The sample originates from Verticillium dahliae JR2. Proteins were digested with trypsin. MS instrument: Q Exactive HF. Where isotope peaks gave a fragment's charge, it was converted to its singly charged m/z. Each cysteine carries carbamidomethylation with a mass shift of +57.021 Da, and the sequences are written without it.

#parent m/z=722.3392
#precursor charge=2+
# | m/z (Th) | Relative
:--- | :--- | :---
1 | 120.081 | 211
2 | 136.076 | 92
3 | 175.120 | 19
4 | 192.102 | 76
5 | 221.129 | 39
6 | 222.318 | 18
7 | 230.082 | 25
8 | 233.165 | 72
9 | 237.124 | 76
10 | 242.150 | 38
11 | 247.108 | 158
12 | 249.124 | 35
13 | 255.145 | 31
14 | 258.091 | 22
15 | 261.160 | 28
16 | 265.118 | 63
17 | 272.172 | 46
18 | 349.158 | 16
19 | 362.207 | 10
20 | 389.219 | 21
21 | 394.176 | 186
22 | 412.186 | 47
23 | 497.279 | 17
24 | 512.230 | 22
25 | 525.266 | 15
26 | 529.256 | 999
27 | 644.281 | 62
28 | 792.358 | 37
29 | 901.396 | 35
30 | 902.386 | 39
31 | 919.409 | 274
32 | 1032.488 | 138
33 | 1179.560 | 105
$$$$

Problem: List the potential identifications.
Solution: YTFLQFDPCPR
P(correct): 99%

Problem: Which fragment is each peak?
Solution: 120.081 (Imm-F), 136.076 (Imm-Y), 175.120 (y1), 221.129 (internal TF-CO), 233.165 (internal FL-CO), 237.124 (a2), 242.150 (internal LQ), 247.108 (b2-H2O), 249.124 (internal TF), 255.145 (y2-NH3), 258.091 (internal PC), 261.160 (internal FL), 265.118 (b2), 272.172 (y2), 362.207 (internal TFL), 389.219 (internal FLQ), 394.176 (b3-H2O), 412.186 (b3), 497.279 (a4), 512.230 (y4-NH3), 525.266 (b4), 529.256 (y4), 644.281 (y5), 901.396 (y7-H2O), 902.386 (y7-NH3), 919.409 (y7), 1032.488 (y8), 1179.560 (y9)

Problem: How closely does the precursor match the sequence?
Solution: The theoretical value, m/z 722.3399, yields a relative error of -1.0 ppm.

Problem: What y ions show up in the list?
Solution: y1, y2, y4, y5, y7, y8 and y9.

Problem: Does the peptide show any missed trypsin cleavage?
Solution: No, none.

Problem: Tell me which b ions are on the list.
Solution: b2, b3 and b4.